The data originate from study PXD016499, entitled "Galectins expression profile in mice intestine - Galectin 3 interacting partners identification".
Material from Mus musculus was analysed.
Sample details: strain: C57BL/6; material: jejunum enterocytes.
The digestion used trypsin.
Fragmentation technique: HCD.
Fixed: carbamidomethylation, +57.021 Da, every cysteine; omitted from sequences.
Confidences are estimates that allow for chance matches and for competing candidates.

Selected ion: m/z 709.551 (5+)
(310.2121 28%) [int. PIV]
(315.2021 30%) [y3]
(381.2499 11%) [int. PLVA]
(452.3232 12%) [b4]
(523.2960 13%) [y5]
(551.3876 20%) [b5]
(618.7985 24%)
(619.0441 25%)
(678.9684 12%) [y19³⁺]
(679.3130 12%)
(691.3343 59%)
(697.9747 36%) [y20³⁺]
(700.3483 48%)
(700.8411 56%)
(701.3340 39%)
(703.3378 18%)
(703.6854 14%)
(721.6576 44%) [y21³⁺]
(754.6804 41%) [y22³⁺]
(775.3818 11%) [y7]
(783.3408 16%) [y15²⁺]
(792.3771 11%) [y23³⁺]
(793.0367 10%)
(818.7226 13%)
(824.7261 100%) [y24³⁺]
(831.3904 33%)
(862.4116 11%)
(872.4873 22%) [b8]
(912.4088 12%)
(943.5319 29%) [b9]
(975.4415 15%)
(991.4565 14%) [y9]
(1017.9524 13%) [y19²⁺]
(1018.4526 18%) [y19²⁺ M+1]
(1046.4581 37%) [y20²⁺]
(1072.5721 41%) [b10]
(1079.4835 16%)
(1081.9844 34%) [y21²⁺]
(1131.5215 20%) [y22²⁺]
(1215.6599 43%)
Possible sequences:
1) KIPIVSSM(ox)AEPLVAGPDEKGETSAESEHDAHPAK, 0.90
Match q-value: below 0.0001
Protein: Na(+)/H(+) exchange regulatory cofactor NHE-RF3 (Pdzk1, Q9JIL4)
Residues: 467-500
Species: Mus musculus
Measured neutral mass: 3542.719 Da